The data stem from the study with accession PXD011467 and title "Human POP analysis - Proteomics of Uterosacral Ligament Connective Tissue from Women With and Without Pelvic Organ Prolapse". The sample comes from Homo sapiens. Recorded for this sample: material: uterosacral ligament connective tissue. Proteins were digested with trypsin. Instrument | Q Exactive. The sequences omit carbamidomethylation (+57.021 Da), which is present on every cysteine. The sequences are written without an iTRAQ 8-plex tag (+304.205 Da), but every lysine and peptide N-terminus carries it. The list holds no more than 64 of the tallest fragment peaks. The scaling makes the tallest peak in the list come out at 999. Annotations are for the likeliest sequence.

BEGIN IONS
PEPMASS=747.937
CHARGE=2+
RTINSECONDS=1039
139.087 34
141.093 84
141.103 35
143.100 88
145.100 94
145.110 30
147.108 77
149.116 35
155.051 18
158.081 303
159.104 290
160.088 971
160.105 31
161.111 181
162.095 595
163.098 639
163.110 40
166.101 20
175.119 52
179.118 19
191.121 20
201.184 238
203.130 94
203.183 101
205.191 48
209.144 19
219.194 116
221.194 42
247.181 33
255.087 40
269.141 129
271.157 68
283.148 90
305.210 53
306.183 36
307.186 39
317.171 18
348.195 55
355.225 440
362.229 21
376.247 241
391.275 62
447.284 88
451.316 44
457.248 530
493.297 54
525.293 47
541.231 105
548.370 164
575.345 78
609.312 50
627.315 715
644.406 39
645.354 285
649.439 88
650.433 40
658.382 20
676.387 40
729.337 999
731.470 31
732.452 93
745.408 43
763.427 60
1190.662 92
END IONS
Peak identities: 305.210 [intact tag]; 376.247 [b1]; 447.284 [b2]; 451.316 [y1]; 548.370 [y2]; 575.345 [b3]; 658.382 [b4-H2O]; 676.387 [b4]; 732.452 [y4]; 745.408 [b5-H2O]; 763.427 [b5]
Ranked matches:
  AAQTSPSPK: 0.90
Modified residues: only the fixed ones | Cleavages seen: 7 of 8 | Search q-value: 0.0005 | Protein match: ATP synthase F(1) complex subunit beta, mitochondrial (ATP5F1B, P06576) | Position in protein: 47-55 | Organism: Homo sapiens